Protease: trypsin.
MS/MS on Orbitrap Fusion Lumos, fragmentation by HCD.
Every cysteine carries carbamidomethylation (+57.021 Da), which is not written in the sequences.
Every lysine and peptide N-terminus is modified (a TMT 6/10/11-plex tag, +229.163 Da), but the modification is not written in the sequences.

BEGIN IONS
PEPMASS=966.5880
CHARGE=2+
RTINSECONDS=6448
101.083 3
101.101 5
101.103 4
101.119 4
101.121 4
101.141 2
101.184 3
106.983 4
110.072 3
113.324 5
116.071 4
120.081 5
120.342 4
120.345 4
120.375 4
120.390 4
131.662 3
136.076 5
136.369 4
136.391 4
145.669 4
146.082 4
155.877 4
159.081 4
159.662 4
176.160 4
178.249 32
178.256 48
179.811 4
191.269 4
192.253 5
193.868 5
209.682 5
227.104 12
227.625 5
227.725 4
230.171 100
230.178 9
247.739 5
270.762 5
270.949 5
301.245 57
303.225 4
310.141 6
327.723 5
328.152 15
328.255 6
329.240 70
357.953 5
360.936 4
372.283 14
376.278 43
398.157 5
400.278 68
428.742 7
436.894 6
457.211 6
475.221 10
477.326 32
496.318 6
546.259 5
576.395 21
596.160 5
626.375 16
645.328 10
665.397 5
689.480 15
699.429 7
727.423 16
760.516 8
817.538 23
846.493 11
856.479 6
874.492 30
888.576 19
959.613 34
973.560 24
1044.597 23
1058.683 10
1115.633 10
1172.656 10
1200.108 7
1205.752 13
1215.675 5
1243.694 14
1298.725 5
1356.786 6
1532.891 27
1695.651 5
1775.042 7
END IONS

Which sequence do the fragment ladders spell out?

The neutral mass of the precursor (m/z 966.5880, 2+) is 1931.161 Da.

In the y series, reading runs from the C-terminus and begins at water plus a proton (19.018):
y1 376.278: +357.260 = K(+229.16)
y2 477.326: +101.048 = T
y3 576.395: +99.069 = V
y4 689.480: +113.085 = L/I
y5 760.516: +71.036 = A
y6 817.538: +57.022 = G
y7 888.576: +71.038 = A
y8 959.613: +71.037 = A
y9 1058.683: +99.070 = V
y10 1205.752: +147.069 = F
y? 1532.891: +327.139 = an unassigned stretch
Remaining mass between the last y ion and MH+: 399.28 = a gap (could be A + V, or G + L/I, after taking off the terminal +229.16, in either order)

Stepping through the b ions from the N-terminus, beginning from a proton (1.007):
b1 329.240: +328.233 = V with the terminal +229.16
b2 400.278: +71.038 = A
b4 626.375: +226.097 = a gap (could be E + P, in either order)
b5 727.423: +101.048 = T
b6 874.492: +147.069 = F
b7 973.560: +99.068 = V
b8 1044.597: +71.037 = A
b9 1115.633: +71.036 = A
b10 1172.656: +57.023 = G
b11 1243.694: +71.038 = A
b12 1356.786: +113.092 = L/I
Subtract the last b ion from the whole peptide (MH+, less water): 557.37 = an unassigned stretch

What the steps support is VA[226.097 Da]TFVAAGALVTK; they leave the rest open. L = Leu or Ile.

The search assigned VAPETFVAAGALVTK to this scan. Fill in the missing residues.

Gap 226.097 -> PE (226.095)
The whole peptide comes to 1931.150 Da, against 1931.161 measured.

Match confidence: almost certain
Peak assignments: {"cleaved tag": 230.17, "b1": 329.24, "b2": 400.28, "a1": 301.25, "y1": 376.28, "y8": 959.61, "y2": 477.33, "b6": 874.49, "y13": 1532.89, "b7": 973.56, "b8": 1044.60, "y6": 817.54, "y3": 576.40, "y7": 888.58, "b5": 727.42, "b4": 626.38, "y4": 689.48, "PET internal": 328.15, "a2": 372.28, "b11": 1243.69, "y10": 1205.75, "PE internal": 227.10, "a6": 846.49, "y9": 1058.68, "b9": 1115.63, "b10": 1172.66, "PETF internal": 475.22, "PETFVA internal": 645.33, "y5": 760.52, "a5": 699.43, "b6-H2O": 856.48, "b12": 1356.79, "PET-H2O internal": 310.14, "immonium F": 120.08}